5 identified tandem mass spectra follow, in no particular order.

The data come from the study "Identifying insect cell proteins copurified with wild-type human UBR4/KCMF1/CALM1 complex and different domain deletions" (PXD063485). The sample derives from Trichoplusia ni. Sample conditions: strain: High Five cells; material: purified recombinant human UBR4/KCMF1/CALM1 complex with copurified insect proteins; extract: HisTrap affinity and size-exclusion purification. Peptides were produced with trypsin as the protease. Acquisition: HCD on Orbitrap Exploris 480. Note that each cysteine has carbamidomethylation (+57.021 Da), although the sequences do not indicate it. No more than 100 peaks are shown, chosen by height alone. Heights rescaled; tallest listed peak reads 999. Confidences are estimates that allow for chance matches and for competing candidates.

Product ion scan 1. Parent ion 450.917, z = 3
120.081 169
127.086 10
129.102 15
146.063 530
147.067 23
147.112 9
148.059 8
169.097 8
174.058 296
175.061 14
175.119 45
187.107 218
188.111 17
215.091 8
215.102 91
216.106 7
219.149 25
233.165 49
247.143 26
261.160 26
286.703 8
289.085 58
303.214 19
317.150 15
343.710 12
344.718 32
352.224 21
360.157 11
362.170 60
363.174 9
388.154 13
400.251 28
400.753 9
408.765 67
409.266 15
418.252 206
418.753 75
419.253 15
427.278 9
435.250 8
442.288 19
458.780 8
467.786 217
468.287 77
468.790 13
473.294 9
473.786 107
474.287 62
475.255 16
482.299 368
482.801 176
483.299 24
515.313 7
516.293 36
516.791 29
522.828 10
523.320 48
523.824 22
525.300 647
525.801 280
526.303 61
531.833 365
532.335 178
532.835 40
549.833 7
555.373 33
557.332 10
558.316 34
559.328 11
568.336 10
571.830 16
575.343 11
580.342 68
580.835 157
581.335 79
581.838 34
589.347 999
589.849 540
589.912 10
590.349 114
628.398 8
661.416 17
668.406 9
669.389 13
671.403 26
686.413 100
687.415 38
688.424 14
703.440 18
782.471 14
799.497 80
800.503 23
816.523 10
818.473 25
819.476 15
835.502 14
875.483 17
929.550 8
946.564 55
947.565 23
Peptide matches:
* (+42.01)-MDVFLMIRRK: 99%
Mods: acetylation on the N-terminus
Elemental formula: C60H103N17O14S2
Intensity explained: 73%
Fragment ions: imm F 120.081 | y1-H2O 129.102 | a1 146.063 | a1 M+1 147.067 | y1 147.112 | b1 174.058 | b1 M+1 175.061 | internal DV-CO 187.107 | internal DV-CO M+1 188.111 | internal DV 215.102 | internal DV M+1 216.106 | internal VF-CO 219.149 | internal FL-CO 233.165 | internal VF 247.143 | internal FL 261.160 | y4++ 286.703 | b2 289.085 | y2 303.214 | y5-NH3++ 343.710 | y5++ 352.224 | a3 360.157 | internal DVF 362.170 | internal DVF M+1 363.174 | b3 388.154 | y6-NH3++ 400.251 | y6-NH3++ M+1 400.753 | y6++ 408.765 | y6++ M+1 409.266 | y3-NH3 442.288 | y7-NH3++ 473.786 | y7-NH3++ M+1 474.287 | internal DVFL 475.255 | y7++ 482.299 | y7++ M+1 482.801 | y7++ M+2 483.299 | y8-NH3++ 523.320 | y8-NH3++ M+1 523.824 | y8++ 531.833 | y8++ M+1 532.335 | y8++ M+2 532.835 | y4-NH3 555.373 | internal MIRR 557.332 | y9-H2O++ 580.342 | y9-NH3++ 580.835 | y9-NH3++ M+1 581.335 | y9-NH3++ M+2 581.838 | y9++ 589.347 | y9++ M+1 589.849 | y9++ M+2 590.349 | y5-NH3 686.413 | y5-NH3 M+1 687.415 | y5-NH3 M+2 688.424 | y5 703.440 | y6-NH3 799.497 | y6-NH3 M+1 800.503 | y6 816.523 | y7-NH3 946.564 | y7-NH3 M+1 947.565

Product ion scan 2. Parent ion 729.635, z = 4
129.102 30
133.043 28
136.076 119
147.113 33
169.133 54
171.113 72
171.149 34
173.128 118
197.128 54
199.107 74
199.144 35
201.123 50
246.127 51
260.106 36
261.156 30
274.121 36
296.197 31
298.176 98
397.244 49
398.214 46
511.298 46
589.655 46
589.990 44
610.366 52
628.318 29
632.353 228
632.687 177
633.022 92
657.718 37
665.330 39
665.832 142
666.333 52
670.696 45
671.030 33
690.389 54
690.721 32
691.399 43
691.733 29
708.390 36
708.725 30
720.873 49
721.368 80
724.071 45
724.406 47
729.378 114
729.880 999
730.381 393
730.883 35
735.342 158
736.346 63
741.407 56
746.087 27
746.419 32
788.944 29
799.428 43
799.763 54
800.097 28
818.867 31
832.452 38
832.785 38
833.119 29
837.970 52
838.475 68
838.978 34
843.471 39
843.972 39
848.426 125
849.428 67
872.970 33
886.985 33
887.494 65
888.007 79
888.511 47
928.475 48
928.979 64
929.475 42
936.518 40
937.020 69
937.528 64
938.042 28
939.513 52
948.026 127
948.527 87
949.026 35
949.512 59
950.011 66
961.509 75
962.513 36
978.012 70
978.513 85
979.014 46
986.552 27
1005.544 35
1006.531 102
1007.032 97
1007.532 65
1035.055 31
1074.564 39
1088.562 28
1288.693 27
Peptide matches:
* SRAAAYDLLVELVRGAPDNYMVLHNK: 99%
Mods: none
Elemental formula: C129H207N37O38S
Intensity explained: 25%
Fragment ions: y1-H2O 129.102 | imm Y 136.076 | y1 147.113 | y2 261.156 | y3 398.214 | y4 511.298 | y5 610.366 | b7 735.342 | b7 M+1 736.346 | y6 741.407 | b16++ 843.471 | b16++ M+1 843.972 | b8 848.426 | b8 M+1 849.428 | y16++ 928.475 | y16++ M+1 928.979 | y16++ M+2 929.475 | b18++ 949.512 | b18++ M+1 950.011 | b9 961.509 | b9 M+1 962.513 | y17++ 978.012 | y17++ M+1 978.513 | y17++ M+2 979.014 | b19++ 1006.531 | b19++ M+1 1007.032 | b19++ M+2 1007.532

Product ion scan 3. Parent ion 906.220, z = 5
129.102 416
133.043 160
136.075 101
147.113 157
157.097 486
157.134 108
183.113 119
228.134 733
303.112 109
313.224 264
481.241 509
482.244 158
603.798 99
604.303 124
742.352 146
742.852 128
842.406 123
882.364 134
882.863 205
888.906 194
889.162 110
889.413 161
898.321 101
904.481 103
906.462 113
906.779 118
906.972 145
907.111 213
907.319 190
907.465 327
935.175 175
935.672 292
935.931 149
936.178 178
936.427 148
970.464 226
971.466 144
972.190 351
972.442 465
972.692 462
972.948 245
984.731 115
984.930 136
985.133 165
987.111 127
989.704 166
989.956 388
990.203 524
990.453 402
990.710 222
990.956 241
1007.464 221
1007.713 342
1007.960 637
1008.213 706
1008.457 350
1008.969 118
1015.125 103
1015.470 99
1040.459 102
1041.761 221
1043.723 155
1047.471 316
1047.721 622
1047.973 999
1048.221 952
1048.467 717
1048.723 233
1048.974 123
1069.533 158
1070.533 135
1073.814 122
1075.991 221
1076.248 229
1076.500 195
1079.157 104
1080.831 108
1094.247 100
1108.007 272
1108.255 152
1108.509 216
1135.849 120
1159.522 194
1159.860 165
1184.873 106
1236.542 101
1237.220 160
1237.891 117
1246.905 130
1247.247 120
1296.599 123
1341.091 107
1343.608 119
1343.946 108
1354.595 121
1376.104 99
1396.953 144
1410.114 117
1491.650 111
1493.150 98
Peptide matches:
* VGALCAAFWAEDEQWYRARVLEFCDGGYHVQFVDYGNK: 90%
Mods: only the fixed ones
Elemental formula: C206H288N54O59S2
Intensity explained: 18%
Fragment ions: a2 129.102 | imm C(cam) 133.043 | imm Y 136.075 | y1 147.113 | b2 157.097 | b3 228.134 | y4 481.241 | y4 M+1 482.244 | y10++ 603.798 | y10++ M+1 604.303 | y13++ 742.352 | y13++ M+1 742.852 | y7 842.406 | y8 970.464 | y8 M+1 971.466 | y9 1069.533 | y9 M+1 1070.533

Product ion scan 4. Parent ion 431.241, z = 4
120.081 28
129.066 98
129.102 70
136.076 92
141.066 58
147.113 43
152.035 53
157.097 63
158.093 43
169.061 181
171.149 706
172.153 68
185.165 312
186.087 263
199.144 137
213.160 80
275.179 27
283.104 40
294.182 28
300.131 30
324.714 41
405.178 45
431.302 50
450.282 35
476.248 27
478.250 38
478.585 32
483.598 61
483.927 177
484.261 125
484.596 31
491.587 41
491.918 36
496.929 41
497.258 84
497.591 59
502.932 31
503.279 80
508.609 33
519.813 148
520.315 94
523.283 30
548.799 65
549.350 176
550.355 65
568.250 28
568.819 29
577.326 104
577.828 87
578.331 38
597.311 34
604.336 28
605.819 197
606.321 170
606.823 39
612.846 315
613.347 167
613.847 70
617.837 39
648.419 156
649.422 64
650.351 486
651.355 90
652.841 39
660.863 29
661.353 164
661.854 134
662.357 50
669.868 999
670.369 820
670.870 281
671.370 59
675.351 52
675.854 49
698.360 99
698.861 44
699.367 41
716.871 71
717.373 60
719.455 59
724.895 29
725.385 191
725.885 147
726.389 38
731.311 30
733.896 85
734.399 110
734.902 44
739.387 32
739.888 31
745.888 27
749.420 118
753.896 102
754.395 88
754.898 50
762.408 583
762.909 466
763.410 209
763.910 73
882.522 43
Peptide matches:
* VVGQNADRYAVVRFK: 99%
Mods: none
Elemental formula: C77H124N24O21
Intensity explained: 69%
Fragment ions: imm F 120.081 | y1-H2O 129.102 | imm Y 136.076 | y1 147.113 | internal VG 157.097 | internal GQ-CO 158.093 | a2 171.149 | a2 M+1 172.153 | internal GQ 186.087 | b2 199.144 | y4++ 275.179 | y2 294.182 | internal GQN 300.131 | y5++ 324.714 | y3 450.282 | y13+++ 508.609 | y8++ 519.813 | y8++ M+1 520.315 | y4 549.350 | y4 M+1 550.355 | y9-NH3++ 568.819 | y9++ 577.326 | y9++ M+1 577.828 | y9++ M+2 578.331 | y10-NH3++ 604.336 | y10++ 612.846 | y10++ M+1 613.347 | y10++ M+2 613.847 | y5 648.419 | y5 M+1 649.422 | y11-H2O++ 660.863 | y11-NH3++ 661.353 | y11-NH3++ M+1 661.854 | y11-NH3++ M+2 662.357 | y11++ 669.868 | y11++ M+1 670.369 | y11++ M+2 670.870 | y11++ M+3 671.370 | y6 719.455 | y12-H2O++ 724.895 | y12-NH3++ 725.385 | y12-NH3++ M+1 725.885 | y12-NH3++ M+2 726.389 | y12++ 733.896 | y12++ M+1 734.399 | y12++ M+2 734.902 | y13-NH3++ 753.896 | y13-NH3++ M+1 754.395 | y13-NH3++ M+2 754.898 | y13++ 762.408 | y13++ M+1 762.909 | y13++ M+2 763.410 | y13++ M+3 763.910 | y7 882.522

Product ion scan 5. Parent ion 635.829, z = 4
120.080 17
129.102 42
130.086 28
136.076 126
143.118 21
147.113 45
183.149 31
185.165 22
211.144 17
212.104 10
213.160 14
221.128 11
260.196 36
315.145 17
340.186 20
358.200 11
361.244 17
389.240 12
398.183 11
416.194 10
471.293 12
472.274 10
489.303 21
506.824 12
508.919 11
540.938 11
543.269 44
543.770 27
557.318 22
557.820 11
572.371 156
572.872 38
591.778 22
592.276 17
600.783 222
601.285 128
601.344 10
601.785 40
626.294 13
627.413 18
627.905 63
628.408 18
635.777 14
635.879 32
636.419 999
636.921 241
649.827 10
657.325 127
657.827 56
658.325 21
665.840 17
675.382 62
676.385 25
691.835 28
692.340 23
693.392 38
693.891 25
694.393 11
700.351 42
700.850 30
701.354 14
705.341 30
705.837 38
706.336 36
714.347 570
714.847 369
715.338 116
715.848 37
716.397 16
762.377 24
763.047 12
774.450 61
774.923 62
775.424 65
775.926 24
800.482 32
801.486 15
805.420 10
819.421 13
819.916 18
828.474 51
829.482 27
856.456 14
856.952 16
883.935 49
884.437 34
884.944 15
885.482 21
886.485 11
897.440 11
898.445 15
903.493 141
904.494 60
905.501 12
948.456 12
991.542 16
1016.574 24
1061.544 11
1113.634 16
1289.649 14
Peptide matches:
* ELRRGTQEDDLNPLEVWQTIK: 90%
Mods: none
Elemental formula: C110H178N32O37
Intensity explained: 50%
Fragment ions: y1-H2O 129.102 | y1-NH3 130.086 | y1 147.113 | internal PL-CO 183.149 | internal PL 211.144 | internal NP 212.104 | y2 260.196 | internal WQ 315.145 | internal PLE 340.186 | y3 361.244 | internal WQT-H2O 398.183 | internal WQT 416.194 | y4-H2O 471.293 | y4-NH3 472.274 | y4 489.303 | b13+++ 508.919 | b9++ 543.269 | b9++ M+1 543.770 | y9++ 557.318 | y9++ M+1 557.820 | b10-H2O++ 591.778 | b10-H2O++ M+1 592.276 | b10++ 600.783 | b10++ M+1 601.285 | b10++ M+2 601.785 | b11++ 657.325 | b11++ M+1 657.827 | b11++ M+2 658.325 | y5 675.382 | y5 M+1 676.385 | b12-H2O++ 705.341 | b12-NH3++ 705.837 | b12-NH3++ M+1 706.336 | b12++ 714.347 | b12++ M+1 714.847 | y6 774.450 | b14++ 819.421 | b14++ M+1 819.916 | b15++ 883.935 | b15++ M+1 884.437 | b15++ M+2 884.944 | y7-H2O 885.482 | y7-H2O M+1 886.485 | y7 903.493 | y7 M+1 904.494 | y7 M+2 905.501 | y8 1016.574 | y9 1113.634